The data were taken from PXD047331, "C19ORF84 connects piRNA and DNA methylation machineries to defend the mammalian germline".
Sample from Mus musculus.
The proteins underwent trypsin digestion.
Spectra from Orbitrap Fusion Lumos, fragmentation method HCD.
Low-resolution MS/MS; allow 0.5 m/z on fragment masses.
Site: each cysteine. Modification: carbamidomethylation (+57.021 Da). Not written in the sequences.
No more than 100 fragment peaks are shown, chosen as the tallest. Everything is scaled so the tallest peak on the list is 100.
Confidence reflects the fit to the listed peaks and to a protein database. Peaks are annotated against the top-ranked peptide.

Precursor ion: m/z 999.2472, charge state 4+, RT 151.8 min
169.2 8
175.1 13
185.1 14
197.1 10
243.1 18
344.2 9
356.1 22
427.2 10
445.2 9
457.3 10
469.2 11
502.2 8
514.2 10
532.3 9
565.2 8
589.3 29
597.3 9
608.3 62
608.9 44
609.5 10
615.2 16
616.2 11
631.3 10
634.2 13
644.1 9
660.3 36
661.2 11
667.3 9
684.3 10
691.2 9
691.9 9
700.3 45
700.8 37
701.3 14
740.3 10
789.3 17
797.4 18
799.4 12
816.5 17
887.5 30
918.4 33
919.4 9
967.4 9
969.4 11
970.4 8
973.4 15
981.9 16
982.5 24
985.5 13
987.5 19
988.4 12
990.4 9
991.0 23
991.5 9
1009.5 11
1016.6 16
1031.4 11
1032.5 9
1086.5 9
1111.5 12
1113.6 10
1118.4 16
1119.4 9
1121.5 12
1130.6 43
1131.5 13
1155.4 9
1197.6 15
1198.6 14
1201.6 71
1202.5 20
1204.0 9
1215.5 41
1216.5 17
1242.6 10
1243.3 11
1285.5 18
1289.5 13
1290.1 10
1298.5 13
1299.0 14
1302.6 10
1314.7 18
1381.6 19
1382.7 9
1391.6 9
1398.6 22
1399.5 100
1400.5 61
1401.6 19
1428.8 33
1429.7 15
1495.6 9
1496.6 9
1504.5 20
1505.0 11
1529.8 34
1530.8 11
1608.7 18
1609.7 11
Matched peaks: y6 660.3, y7 789.3, y8 918.4, y9 1031.4, y10 1118.4, y11 1215.5, y11²⁺ 608.3, y12 1302.6, y13 1399.5, y13²⁺ 700.3, y22²⁺ 1243.3, y27²⁺ 1504.5, b5 532.3, b10 987.5, b12 1197.6, b14 1381.6, b19²⁺ 985.5, b21²⁺ 1111.5, y12-NH3 1285.5, b5-H2O 514.2, b6-H2O 615.2, b29-H2O²⁺ 1529.8, y6 isotope 661.2, y8 isotope 919.4, b10 isotope 988.4, y9 isotope 1032.5, y10 isotope 1119.4, b12 isotope 1198.6, y11 isotope 1216.5, b14 isotope 1382.7, y13 isotope 1400.5
Sequences that fit:
1. STPVFTPGSLPIPSQPEFSHDIFIPSPSLEEPSDDVK 90%
Calculated monoisotopic mass: 3992.9571 Da
Precursor mass error: +0.6 ppm
Intensity explained: 41%
Backbone bonds with an ion: 15 of 36
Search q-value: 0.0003
Measured neutral mass: 3992.960 Da
Stretches of unproven order: S1-F5, T6-L10, P11-I12, P13-S14, P16-S19, H20-D21, I22-I24, P32-K37